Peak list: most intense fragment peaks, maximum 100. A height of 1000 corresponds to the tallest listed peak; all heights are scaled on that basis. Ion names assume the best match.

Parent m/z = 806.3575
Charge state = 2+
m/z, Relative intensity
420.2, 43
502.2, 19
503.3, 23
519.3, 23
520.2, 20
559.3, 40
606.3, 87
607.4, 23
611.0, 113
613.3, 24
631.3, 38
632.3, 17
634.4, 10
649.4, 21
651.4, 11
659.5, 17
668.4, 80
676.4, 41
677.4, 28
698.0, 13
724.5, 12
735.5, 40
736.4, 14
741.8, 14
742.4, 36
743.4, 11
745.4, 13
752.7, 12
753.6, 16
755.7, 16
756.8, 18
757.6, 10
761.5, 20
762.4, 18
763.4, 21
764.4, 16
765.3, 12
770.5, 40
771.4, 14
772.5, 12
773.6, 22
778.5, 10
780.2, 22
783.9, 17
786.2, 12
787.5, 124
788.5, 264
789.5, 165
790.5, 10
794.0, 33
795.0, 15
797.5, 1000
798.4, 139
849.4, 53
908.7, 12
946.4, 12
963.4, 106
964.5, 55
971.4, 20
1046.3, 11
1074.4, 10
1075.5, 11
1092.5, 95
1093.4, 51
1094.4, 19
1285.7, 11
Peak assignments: 797.5 is precursor-18^2, 611.0 is y10^2, 963.4 is y8, 1092.5 is y9, 606.3 is y5, 668.4 is y11^2, 964.5 is y8 M+1, 1093.4 is b9, 420.2 is y3, 631.3 is b5-18, 519.3 is y4, 503.3 is b4-17, 607.4 is y5 M+1, 763.4 is b6, 649.4 is b5, 1094.4 is b9 M+1
Hits:
#1 EFDKENNESVNMR 99%
Modified residues: none
Elemental formula: C65H102N20O26S
Share of listed intensity explained: 54%
Backbone bonds with an ion: 8 of 12
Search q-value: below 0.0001
Neutral mass: 1610.700 Da
Order not fixed by the main ion series: E1-F2, N7-E8, N11-R13

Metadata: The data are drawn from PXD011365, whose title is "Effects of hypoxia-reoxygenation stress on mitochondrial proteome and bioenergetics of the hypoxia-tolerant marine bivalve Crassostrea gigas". Material from Magallana gigas was analysed. Recorded for this sample: material: gill mitochondria; extract: phosphoprotein-enriched mitochondrial proteins. Protease used: trypsin. MS2 resolution: low (0.5 m/z tolerance).